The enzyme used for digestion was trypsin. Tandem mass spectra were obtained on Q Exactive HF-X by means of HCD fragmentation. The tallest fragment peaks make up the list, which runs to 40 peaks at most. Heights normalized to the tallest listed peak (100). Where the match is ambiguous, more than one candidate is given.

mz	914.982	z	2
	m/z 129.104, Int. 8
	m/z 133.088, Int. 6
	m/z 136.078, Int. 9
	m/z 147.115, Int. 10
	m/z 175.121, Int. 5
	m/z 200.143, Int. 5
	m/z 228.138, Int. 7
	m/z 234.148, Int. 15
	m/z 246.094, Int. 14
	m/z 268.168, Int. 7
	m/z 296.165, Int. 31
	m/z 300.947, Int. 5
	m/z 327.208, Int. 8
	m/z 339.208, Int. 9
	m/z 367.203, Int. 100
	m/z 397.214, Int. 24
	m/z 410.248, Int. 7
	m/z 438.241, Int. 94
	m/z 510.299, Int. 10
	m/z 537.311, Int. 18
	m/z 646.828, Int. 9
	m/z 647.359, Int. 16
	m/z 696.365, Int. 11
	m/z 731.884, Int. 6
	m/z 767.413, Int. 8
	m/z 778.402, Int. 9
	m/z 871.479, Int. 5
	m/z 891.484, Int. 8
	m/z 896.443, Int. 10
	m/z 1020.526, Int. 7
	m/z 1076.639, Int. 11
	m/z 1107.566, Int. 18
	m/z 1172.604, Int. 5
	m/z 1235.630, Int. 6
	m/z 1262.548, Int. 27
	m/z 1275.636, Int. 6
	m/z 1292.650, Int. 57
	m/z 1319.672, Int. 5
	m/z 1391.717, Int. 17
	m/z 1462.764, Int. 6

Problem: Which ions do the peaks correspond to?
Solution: {"129.104": "y1-H2O+", "136.078": "imm. Y", "147.115": "y1+", "228.138": "int AVG", "234.148": "y2+", "268.168": "a3+", "296.165": "b3+", "327.208": "int AIAA", "339.208": "a4+", "367.203": "b4+", "397.214": "y3+", "410.248": "a5+", "438.241": "b5+", "510.299": "y4+", "537.311": "b6+", "646.828": "y11++", "647.359": "y5+", "696.365": "y12++", "731.884": "y13++", "778.402": "y6+", "891.484": "y7+", "1020.526": "y8+", "1107.566": "y9+", "1235.630": "y10+", "1292.650": "y11+", "1319.672": "b13+", "1391.717": "y12+", "1462.764": "y13+"}

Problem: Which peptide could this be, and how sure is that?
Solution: (pyro)-QAIAAVGQSELMHIYSK - 99%